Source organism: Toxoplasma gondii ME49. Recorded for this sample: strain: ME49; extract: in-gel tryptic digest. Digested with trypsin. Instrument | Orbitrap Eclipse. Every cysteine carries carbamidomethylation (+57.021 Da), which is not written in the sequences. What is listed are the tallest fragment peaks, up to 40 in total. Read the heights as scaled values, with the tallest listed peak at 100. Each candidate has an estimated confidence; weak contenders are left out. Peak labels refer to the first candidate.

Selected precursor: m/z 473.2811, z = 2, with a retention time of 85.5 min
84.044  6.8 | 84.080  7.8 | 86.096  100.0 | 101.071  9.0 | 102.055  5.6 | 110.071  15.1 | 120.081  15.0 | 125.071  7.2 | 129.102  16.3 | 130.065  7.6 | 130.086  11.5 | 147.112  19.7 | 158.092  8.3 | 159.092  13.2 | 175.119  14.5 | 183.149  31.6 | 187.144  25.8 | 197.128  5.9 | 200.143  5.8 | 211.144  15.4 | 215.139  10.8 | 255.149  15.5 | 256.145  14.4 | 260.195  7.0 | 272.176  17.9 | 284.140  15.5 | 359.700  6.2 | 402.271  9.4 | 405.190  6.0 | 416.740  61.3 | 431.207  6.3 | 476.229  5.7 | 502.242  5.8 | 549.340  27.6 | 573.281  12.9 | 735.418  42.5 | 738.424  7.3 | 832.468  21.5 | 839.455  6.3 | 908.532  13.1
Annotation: 86.096 imm(L/I) | 416.740 y7^2+ | 735.418 y6 | 183.149 a2 | 549.340 y5 | 832.468 y7 | 147.112 y1 | 129.102 y1-H2O | 284.140 internal PW | 211.144 b2 | 120.081 imm(F) | 256.145 internal PW-CO | 159.092 imm(W) | 573.281 internal PWFAA | 130.086 y1-NH3 | 402.271 y4 | 84.080 imm(K-NH3) | 260.195 y2 | 431.207 internal PWF | 359.700 y6-NH3^2+ | 405.190 internal WFA | 502.242 internal PWFA | 476.229 internal WFAA
Best match: LPWFAALK
Certainty: 99%
Could also be: -
Modified residues: none; Calculated mass: 944.5484 Da; Explained intensity: 72%; Backbone bonds with an ion: 6 of 7; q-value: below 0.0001; Protein: CBF/Mak21 family protein (TGME49_313990, S8ERA3); Protein's organism: Toxoplasma gondii; Precursor neutral mass: 944.548 Da; Order not shown by the fragments: none